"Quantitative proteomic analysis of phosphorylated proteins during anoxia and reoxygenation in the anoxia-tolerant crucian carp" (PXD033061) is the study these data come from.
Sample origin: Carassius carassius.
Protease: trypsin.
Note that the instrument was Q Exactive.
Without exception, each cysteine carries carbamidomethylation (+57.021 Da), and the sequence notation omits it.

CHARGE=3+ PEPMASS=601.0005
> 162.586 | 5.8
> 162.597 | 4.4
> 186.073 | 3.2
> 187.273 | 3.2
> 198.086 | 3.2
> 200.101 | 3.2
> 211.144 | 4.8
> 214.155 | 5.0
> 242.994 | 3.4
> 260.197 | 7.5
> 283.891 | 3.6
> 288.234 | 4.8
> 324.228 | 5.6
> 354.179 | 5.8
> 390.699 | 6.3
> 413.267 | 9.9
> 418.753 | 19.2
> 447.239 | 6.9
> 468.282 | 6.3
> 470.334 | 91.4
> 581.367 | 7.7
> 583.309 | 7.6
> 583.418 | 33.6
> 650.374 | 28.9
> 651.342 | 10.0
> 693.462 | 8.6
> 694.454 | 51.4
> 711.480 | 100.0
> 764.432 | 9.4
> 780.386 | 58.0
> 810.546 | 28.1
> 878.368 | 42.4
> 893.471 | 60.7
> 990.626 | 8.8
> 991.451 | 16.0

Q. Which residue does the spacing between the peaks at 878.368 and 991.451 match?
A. With a residue mass of 113.084, leucine or isoleucine (L/I) matches the gap of 113.083.

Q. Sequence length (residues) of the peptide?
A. Residues: 15.

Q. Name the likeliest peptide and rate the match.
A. S[Phospho]QDKPIELVQLPLLK, 99%

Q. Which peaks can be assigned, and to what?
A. 711.480 [y(6)], 470.334 [y(4)], 893.471 [b(8)-H3PO4], 780.386 [b(7)-H3PO4], 694.454 [y(6)-NH3], 878.368 [b(7)], 583.418 [y(5)], 810.546 [y(7)], 991.451 [b(8)], 651.342 [b(6)-H3PO4], 260.197 [y(2)], 447.239 [b(8)-H3PO4²⁺], 390.699 [b(7)-H3PO4²⁺], 468.282 [int(KPIE)], 324.228 [int(LPL)], 211.144 [int(PI)], 198.086 [b(2)-H3PO4]